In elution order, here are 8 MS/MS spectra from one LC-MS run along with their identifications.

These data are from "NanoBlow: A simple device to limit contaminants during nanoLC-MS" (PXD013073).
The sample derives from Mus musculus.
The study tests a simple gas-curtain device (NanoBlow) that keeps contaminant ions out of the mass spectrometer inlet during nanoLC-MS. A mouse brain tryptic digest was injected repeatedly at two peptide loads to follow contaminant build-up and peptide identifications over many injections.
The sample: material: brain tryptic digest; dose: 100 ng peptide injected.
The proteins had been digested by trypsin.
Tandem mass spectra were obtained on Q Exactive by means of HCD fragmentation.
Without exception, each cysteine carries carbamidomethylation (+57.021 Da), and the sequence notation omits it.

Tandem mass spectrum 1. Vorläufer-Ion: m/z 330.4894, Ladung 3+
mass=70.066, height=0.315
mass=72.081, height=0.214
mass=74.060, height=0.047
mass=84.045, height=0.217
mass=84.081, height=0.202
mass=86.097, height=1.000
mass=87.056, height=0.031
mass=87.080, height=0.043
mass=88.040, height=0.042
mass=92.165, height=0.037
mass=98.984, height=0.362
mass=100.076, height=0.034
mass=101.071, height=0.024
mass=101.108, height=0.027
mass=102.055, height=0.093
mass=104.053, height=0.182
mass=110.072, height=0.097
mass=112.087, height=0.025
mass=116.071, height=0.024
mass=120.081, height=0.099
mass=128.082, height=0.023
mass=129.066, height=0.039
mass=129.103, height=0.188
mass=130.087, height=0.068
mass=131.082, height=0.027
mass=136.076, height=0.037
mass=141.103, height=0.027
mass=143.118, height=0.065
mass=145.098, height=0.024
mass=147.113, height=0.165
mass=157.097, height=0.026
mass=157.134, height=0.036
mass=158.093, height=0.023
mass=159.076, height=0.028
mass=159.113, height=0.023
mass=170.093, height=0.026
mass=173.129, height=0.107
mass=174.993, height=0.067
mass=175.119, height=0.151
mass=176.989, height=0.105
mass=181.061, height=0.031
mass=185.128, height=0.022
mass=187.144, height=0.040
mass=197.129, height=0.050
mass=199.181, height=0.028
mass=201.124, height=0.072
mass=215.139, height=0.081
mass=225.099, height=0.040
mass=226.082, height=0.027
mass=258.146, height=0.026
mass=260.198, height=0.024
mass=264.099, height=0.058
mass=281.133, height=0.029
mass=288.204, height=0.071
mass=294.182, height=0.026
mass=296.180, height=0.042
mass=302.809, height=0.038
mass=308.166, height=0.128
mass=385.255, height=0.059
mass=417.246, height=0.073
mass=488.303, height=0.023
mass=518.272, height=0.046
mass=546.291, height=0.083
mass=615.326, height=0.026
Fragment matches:
  147.113 y1
  74.060 y1(2+)
  294.182 y2
  518.272 y4
  615.326 y5
  308.166 y5(2+)
  129.103 y1-H2O
  130.087 y1-NH3
  226.082 b2-H2O
  102.055 a1
  70.066 imm P
  84.045 imm E-H2O
  84.081 imm K-NH3
  87.056 imm N
  101.108 imm K
  104.053 imm M
  110.072 imm H
  120.081 imm F
Peptide call: ENMPSHFK, 95%
Elemental formula: C43H64N12O13S
Precursor mass error: +2.7 ppm

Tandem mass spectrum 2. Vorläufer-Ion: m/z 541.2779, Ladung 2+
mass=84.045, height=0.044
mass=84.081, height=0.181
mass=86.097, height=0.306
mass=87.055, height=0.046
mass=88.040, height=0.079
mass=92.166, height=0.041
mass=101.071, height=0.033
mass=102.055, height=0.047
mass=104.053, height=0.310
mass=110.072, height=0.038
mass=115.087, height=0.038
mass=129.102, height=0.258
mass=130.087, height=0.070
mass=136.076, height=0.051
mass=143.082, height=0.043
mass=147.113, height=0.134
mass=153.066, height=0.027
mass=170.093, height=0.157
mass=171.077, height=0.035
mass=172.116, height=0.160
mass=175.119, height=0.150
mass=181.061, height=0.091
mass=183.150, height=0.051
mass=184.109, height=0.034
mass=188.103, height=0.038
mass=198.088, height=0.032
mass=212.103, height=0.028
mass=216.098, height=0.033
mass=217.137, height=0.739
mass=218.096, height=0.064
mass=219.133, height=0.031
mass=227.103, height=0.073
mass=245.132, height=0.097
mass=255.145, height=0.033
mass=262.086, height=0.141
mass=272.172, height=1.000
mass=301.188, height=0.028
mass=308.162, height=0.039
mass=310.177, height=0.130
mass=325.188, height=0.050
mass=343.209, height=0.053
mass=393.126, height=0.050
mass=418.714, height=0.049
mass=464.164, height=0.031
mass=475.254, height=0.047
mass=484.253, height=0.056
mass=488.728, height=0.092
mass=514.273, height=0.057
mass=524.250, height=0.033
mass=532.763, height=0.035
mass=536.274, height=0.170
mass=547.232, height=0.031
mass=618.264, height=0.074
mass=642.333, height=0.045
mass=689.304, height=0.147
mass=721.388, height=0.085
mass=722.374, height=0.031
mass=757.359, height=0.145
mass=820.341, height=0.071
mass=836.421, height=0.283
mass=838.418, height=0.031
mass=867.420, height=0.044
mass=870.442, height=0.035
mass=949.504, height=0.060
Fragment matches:
  175.119 y1
  343.209 y3
  514.273 y5
  642.333 y6
  757.359 y7
  870.442 y8
  484.253 y9(2+)
  212.103 b2
  325.188 b3
  308.162 b3-NH3
  87.055 a1
  184.109 a2
  532.763 prec-NH3(2+)
  84.045 imm Q-NH3
  86.097 imm L/I
  88.040 imm D
  101.071 imm Q
Peptide call: NPIDQGNPAR, 95%
Elemental formula: C44H72N16O16
Precursor mass error: +9.3 ppm
Another precursor seems to contribute: NM[+15.9949]MAACDPR, charge 2, m/z 541.21; its peaks: b2 262.086, y2 272.172, b3 393.126, b4 464.164, y4 547.232, y5 618.264, y6 689.304, y7 820.341

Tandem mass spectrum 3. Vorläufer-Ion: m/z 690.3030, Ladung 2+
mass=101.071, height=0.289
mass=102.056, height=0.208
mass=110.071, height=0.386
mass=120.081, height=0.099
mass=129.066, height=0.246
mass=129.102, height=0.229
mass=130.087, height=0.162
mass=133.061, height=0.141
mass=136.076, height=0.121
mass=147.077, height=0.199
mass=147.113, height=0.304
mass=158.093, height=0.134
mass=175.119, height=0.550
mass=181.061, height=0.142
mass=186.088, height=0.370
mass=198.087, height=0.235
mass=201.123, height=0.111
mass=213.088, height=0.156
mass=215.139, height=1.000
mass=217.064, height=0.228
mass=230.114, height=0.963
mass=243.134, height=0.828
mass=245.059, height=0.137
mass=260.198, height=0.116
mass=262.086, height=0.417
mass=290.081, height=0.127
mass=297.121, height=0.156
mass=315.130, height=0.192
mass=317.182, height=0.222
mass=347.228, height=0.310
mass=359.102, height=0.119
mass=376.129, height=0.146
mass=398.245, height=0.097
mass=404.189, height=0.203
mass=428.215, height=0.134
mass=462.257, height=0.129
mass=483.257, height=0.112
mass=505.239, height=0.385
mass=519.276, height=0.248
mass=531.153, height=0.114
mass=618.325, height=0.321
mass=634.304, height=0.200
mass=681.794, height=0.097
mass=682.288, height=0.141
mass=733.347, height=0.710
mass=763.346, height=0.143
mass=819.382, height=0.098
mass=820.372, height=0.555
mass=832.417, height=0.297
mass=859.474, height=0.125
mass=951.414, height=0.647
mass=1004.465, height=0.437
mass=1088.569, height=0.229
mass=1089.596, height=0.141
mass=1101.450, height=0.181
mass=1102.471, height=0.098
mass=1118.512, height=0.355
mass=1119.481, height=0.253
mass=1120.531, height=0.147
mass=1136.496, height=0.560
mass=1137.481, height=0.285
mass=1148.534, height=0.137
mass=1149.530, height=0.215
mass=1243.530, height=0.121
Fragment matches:
  175.119 y1
  404.189 y3
  505.239 y4
  618.325 y5
  733.347 y6
  832.417 y7
  1004.465 y9
  1118.512 y10
  262.086 b2
  376.129 b3
  158.093 y1-NH3
  198.087 b2-CH4SO
  245.059 b2-NH3
  359.102 b3-NH3
  531.153 b5-NH3
Peptide call: M[+15.9949]NNGDVDLTNDR, 99%
Elemental formula: C52H86N18O24S
Precursor mass error: +9.5 ppm

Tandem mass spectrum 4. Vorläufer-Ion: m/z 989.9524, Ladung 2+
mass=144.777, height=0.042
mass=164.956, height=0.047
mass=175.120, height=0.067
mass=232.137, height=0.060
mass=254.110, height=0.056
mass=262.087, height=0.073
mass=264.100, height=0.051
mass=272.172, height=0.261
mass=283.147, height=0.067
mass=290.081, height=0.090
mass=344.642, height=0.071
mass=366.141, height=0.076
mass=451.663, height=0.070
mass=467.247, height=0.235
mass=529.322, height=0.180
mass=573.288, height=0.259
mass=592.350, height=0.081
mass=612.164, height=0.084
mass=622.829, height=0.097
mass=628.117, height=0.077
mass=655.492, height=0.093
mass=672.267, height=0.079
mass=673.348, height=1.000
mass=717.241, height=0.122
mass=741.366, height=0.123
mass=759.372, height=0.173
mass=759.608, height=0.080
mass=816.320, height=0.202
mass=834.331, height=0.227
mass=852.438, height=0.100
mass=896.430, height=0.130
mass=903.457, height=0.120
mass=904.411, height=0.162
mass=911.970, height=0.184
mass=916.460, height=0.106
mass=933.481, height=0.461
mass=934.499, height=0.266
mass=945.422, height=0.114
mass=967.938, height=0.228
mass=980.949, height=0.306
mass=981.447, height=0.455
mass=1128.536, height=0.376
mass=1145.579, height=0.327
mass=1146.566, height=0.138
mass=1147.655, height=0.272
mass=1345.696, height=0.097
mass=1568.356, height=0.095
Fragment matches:
  175.120 y1
  272.172 y2
  529.322 y4
  933.481 y7
  1145.579 y9
  573.288 y9(2+)
  622.829 y10(2+)
  1345.696 y11
  673.348 y11(2+)
  759.372 y13(2+)
  834.331 b8
  916.460 y7-NH3
  1128.536 y9-NH3
  945.422 y16-H2O(2+)
  816.320 b8-H2O
  980.949 prec-H2O(2+)
  981.447 prec-NH3(2+)
  262.087 internal TC
  290.081 internal CE
Peptide call: ATCEGDTVPDFQETRPR, 99%
Elemental formula: C81H127N25O31S
Precursor mass error: +2.6 ppm

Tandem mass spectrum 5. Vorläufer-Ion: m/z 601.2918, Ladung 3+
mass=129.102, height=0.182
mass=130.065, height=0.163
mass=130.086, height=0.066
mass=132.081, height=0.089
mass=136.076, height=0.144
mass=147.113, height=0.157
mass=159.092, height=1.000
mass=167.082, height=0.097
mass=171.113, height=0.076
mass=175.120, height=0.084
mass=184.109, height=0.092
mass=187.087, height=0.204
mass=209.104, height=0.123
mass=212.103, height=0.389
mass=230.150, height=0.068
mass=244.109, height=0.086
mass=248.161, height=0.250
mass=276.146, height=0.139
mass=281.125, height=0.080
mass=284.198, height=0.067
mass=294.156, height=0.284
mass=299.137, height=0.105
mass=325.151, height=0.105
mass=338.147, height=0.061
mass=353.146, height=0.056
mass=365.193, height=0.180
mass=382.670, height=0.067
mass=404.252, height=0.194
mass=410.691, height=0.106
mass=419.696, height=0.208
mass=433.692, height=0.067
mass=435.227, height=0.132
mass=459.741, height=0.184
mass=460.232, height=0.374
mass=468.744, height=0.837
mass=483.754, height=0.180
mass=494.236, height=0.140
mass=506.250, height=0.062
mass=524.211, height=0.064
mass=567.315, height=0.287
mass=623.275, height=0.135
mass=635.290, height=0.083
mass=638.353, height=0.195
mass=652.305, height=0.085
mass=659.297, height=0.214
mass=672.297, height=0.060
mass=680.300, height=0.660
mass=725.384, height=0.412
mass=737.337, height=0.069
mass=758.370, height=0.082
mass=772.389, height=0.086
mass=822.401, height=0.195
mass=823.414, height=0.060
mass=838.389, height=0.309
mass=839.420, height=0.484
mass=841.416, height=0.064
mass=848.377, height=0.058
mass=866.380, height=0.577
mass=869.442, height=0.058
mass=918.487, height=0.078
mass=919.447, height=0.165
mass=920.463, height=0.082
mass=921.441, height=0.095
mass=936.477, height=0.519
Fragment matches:
  147.113 y1
  248.161 y2
  404.252 y4
  567.315 y5
  638.353 y6
  725.384 y7
  839.420 y8
  936.477 y9
  468.744 y9(2+)
  294.156 b3
  365.193 b4
  494.236 b5
  623.275 b6
  680.300 b7
  866.380 b8
  433.692 b8(2+)
  130.086 y1-NH3
  230.150 y2-H2O
  822.401 y8-NH3
  919.447 y9-NH3
  459.741 y9-H2O(2+)
  460.232 y9-NH3(2+)
  276.146 b3-H2O
  848.377 b8-H2O
  129.102 a2
  652.305 a7
  838.389 a8
  184.109 internal PN-CO
  209.104 internal HA
  212.103 internal PN
  244.109 internal GW
  281.125 internal PNS-H2O
  299.137 internal PNS
  338.147 internal HAE
  136.076 imm Y
  159.092 imm W
Peptide call: GVHAEEGWPNSAYGVTK, 99%
Elemental formula: C80H116N22O26
Precursor mass error: +5.8 ppm

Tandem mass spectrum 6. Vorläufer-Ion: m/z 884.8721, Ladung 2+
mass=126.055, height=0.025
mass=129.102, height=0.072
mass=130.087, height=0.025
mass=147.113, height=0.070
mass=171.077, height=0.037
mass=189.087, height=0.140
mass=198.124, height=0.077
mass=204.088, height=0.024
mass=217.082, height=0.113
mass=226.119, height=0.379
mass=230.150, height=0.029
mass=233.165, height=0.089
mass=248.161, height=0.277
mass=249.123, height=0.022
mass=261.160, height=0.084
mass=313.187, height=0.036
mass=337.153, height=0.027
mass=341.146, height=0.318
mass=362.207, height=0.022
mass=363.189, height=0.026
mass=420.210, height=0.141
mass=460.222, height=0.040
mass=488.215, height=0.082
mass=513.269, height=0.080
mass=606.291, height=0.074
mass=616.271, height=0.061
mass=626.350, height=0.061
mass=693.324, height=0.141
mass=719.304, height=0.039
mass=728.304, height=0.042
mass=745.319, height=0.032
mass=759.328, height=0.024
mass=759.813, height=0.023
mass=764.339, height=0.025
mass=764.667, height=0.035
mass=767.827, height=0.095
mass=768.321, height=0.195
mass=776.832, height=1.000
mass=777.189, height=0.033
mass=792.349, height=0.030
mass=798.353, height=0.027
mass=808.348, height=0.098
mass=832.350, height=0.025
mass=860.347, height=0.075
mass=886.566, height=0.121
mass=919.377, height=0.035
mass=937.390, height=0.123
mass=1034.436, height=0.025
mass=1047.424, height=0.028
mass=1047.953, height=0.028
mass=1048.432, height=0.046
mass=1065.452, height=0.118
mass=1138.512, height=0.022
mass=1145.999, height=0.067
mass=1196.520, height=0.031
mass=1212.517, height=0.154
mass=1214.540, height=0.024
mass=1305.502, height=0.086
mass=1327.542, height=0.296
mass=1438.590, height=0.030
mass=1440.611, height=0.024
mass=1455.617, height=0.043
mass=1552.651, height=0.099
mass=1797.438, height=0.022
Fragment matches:
  147.113 y1
  248.161 y2
  363.189 y3
  420.210 y4
  606.291 y5
  693.324 y6
  808.348 y7
  937.390 y8
  1065.452 y9
  1212.517 y10
  1327.542 y11
  1455.617 y12
  728.304 y12(2+)
  1552.651 y13
  776.832 y13(2+)
  217.082 b2
  832.350 b7
  129.102 y1-H2O
  130.087 y1-NH3
  230.150 y2-H2O
  919.377 y8-H2O
  1048.432 y9-NH3
  1438.590 y12-NH3
  719.304 y12-H2O(2+)
  767.827 y13-H2O(2+)
  768.321 y13-NH3(2+)
  189.087 a2
  198.124 internal PQ-CO
  226.119 internal PQ
  341.146 internal PQD
  488.215 internal PQDF
  616.271 internal PQDFQ
  745.319 internal PQDFQE
Peptide call: SEPQDFQEDSWGDTK, 99%
Elemental formula: C75H105N19O31
Precursor mass error: +4.1 ppm

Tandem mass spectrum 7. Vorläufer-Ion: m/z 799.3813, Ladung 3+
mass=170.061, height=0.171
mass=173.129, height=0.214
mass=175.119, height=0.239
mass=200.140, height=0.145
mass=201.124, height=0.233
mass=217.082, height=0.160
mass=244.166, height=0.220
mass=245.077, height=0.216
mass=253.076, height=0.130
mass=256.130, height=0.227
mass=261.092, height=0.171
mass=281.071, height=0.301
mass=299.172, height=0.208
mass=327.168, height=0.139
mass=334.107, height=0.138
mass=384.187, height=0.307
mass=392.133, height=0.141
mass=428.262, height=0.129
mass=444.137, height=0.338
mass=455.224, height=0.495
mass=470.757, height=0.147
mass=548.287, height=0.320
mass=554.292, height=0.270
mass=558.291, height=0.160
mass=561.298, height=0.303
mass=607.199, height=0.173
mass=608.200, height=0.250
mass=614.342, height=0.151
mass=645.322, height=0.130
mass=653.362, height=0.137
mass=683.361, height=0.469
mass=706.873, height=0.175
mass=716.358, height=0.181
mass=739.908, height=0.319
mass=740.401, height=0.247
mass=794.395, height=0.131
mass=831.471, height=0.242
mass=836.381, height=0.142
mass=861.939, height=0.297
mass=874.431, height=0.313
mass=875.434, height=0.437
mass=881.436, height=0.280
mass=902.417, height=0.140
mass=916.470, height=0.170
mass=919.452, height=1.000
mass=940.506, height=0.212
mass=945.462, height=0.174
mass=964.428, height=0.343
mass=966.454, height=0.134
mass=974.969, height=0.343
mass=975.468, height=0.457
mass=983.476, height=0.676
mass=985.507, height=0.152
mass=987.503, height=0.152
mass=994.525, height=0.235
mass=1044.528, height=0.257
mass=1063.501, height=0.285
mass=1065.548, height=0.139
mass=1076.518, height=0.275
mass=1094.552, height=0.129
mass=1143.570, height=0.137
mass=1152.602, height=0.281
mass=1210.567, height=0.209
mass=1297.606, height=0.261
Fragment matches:
  175.119 y1
  561.298 y5
  902.417 y8
  683.361 y12(2+)
  739.908 y13(2+)
  861.939 y15(2+)
  919.452 y16(2+)
  983.476 y17(2+)
  1076.518 y18(2+)
  245.077 b2
  1094.552 y10-H2O
  974.969 y17-NH3(2+)
  217.082 a2
  975.468 y17-NH3(2+) M+1
Peptide call: DEWQDEDLPRPLPEDTGVER, 90%
Elemental formula: C102H154N28O39
Precursor mass error: +12.2 ppm

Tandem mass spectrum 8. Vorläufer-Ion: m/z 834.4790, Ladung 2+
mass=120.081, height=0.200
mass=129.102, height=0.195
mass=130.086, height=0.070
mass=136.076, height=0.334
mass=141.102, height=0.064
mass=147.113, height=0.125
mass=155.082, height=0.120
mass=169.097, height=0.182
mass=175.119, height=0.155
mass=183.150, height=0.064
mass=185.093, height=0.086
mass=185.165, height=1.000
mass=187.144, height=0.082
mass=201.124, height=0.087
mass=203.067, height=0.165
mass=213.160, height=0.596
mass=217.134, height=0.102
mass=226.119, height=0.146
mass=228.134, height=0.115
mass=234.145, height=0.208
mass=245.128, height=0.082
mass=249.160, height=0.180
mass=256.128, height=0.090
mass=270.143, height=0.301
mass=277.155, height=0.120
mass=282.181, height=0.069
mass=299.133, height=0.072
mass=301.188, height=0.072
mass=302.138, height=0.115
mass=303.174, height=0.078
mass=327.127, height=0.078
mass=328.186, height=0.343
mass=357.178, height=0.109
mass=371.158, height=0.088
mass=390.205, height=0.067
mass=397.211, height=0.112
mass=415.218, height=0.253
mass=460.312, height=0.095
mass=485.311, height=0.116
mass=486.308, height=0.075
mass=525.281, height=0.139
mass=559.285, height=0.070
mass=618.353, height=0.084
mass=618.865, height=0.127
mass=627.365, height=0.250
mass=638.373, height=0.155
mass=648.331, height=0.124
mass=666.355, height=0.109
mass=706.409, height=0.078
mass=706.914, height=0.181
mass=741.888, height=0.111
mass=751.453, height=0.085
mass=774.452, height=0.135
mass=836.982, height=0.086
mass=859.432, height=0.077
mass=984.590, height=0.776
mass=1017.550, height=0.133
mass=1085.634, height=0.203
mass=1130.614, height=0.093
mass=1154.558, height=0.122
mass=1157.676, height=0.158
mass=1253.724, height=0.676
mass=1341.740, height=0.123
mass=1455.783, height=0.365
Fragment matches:
  147.113 y1
  234.145 y2
  460.312 y4
  774.452 y6
  984.590 y8
  1085.634 y9
  1253.724 y11
  627.365 y11(2+)
  1455.783 y13
  213.160 b2
  328.186 b3
  415.218 b4
  129.102 y1-H2O
  130.086 y1-NH3
  397.211 b4-H2O
  185.165 a2
  141.102 internal PA-CO
  169.097 internal PA
  185.093 internal SP
  201.124 internal IS
  203.067 internal DS
  256.128 internal SPA
  270.143 internal PAT
  357.178 internal SPAT
  371.158 internal DSPA
  525.281 internal PIWQ
  751.453 internal PIWQLI
Peptide call: LVDSPATPIWQLISK, 99%
Elemental formula: C78H126N18O22
Precursor mass error: +8.4 ppm